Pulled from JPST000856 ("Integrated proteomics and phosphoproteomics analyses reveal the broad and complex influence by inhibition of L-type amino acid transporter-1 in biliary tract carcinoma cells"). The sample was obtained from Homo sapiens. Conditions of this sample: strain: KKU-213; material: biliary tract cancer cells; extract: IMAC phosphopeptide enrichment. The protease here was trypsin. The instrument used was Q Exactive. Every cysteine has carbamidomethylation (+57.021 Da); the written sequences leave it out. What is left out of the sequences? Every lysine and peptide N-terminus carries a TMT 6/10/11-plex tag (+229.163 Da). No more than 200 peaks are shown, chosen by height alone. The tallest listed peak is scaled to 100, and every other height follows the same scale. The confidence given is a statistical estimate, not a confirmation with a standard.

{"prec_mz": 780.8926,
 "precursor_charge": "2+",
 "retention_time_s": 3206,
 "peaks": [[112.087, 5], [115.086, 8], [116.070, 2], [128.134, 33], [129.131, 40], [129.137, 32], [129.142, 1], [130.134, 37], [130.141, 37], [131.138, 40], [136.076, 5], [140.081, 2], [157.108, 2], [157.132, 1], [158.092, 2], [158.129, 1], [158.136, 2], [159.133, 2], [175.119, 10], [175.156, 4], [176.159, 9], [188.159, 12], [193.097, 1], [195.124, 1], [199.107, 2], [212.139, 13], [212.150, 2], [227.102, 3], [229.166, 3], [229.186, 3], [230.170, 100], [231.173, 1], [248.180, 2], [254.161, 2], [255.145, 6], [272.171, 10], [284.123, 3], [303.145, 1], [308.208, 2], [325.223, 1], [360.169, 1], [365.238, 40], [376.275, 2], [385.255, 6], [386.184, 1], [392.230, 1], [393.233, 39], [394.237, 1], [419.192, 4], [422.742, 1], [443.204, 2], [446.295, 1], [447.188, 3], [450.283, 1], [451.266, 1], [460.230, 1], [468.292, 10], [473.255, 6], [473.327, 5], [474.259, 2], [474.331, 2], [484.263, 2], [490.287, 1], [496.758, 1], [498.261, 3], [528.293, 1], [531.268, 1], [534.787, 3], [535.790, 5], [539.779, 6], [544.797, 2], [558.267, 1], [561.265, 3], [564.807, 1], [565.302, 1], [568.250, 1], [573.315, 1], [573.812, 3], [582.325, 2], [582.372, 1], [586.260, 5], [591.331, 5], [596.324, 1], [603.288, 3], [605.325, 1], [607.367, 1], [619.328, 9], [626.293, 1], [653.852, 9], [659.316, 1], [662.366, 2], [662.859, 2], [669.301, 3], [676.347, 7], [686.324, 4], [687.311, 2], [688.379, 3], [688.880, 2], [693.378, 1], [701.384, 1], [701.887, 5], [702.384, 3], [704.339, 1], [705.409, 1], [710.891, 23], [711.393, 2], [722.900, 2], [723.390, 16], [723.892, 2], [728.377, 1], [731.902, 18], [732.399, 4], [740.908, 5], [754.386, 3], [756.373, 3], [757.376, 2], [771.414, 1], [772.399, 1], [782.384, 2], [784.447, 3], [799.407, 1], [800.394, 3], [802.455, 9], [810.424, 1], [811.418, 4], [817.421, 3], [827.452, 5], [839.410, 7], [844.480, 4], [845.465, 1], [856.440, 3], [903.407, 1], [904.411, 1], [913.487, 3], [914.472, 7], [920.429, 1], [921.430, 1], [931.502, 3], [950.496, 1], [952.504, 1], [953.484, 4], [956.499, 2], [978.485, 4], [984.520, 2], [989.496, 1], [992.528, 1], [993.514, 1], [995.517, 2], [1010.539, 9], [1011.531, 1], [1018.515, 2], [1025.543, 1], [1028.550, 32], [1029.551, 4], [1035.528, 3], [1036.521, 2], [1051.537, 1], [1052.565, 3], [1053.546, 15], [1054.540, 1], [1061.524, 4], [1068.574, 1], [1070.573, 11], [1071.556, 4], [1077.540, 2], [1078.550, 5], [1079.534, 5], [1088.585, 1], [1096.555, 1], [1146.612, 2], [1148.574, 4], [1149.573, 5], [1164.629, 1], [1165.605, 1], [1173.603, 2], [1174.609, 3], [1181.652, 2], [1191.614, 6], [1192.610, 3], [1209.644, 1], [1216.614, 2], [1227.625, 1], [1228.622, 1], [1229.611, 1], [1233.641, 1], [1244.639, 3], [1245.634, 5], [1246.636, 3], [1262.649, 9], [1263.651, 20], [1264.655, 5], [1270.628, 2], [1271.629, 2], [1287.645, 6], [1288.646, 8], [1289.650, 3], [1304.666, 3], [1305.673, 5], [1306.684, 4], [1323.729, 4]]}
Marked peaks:
mz,ion
175.12,y1+
272.17,y2+
385.26,y3+
393.23,b1+
490.29,b2+
619.33,b3+
676.35,b4+
839.41,b5+
995.52,b6+
498.26,b6++
157.11,y1-H2O+
158.09,y1-NH3+
254.16,y2-H2O+
255.15,y2-NH3+
468.29,y4-H3PO4+
844.48,y7-H3PO4+
422.74,y7-H3PO4++
1070.57,y9-H3PO4+
535.79,y9-H3PO4++
978.49,b6-NH3+
1078.55,b7-H3PO4+
539.78,b7-H3PO4++
596.32,b8-H3PO4++
365.24,a1+
591.33,a3+
811.42,a5+
731.90,p-H3PO4++
284.12,int PEG
447.19,int PEGY
603.29,int PEGYR
112.09,imm. R-NH3
136.08,imm. Y
230.17,tag ion
128.13,reporter
129.13,reporter
129.14,reporter
129.14,reporter
130.13,reporter
130.14,reporter
131.14,reporter
231.17,tag ion 13C
394.24,b1+ 13C
732.40,p-H3PO4++ 13C
Peptide matches:
1. YPEGYRT[Phospho]LPR, 99%
PTMs: phosphorylation on T7 | Theoretical neutral mass: 1559.7700 Da | Intensity explained: 52% | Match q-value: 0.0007 | Protein: Pleckstrin homology domain-containing family A member 5 (PLEKHA5, Q9HAU0) | Species: Homo sapiens